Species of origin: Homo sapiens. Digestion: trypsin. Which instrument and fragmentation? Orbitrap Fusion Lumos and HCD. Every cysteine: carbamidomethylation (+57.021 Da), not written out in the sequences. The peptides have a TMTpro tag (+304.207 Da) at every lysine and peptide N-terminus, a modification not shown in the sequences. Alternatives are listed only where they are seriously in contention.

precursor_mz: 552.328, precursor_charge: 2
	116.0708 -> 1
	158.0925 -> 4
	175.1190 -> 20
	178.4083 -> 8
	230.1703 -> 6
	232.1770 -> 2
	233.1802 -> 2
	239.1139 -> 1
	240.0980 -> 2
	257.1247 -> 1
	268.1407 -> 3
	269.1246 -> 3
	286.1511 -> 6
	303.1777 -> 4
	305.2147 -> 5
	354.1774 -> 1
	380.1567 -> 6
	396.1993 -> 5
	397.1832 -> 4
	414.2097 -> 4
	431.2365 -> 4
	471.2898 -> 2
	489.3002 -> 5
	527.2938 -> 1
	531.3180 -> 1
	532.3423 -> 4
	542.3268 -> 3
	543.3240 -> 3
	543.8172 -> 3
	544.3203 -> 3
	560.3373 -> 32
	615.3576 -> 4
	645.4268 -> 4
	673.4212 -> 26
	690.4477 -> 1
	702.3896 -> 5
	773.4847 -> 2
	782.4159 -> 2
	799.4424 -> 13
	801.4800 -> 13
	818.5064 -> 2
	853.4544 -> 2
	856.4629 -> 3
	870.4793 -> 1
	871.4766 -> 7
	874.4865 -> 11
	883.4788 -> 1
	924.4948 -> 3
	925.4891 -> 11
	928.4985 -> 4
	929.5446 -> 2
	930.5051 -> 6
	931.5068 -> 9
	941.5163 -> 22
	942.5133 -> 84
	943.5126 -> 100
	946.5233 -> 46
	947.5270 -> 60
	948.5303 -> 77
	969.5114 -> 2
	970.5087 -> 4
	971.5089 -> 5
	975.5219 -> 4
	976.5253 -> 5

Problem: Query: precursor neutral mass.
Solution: Neutral mass = 2 × (m/z − 1.00728) = 1102.641 Da.

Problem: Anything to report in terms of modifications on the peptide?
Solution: No, nothing to report.

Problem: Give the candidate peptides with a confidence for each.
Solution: PSAIQQR
P(correct): 99%
Alternative assignments: n/a

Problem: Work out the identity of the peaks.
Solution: y1-NH3 (158.0925), y1 (175.1190), y2-NH3 (286.1511), y2 (303.1777), cleaved tag (305.2147), y3-NH3 (414.2097), y3 (431.2365), b2-H2O (471.2898), b2 (489.3002), y4-NH3 (527.2938), a3 (532.3423), b3-H2O (542.3268), prec-H2O 2+ (543.3240), prec-NH3 2+ (543.8172), y4 (544.3203), b3 (560.3373), y5 (615.3576), a4 (645.4268), b4 (673.4212), y6 (702.3896), a5 (773.4847), b5 (801.4800), b6 (929.5446)

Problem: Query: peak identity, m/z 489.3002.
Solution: The m/z 489.3002 peak is b2, meaning the first 2 residues (PS), charge 1+.

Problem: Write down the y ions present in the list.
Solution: y1, y2, y3, y4, y5 and y6.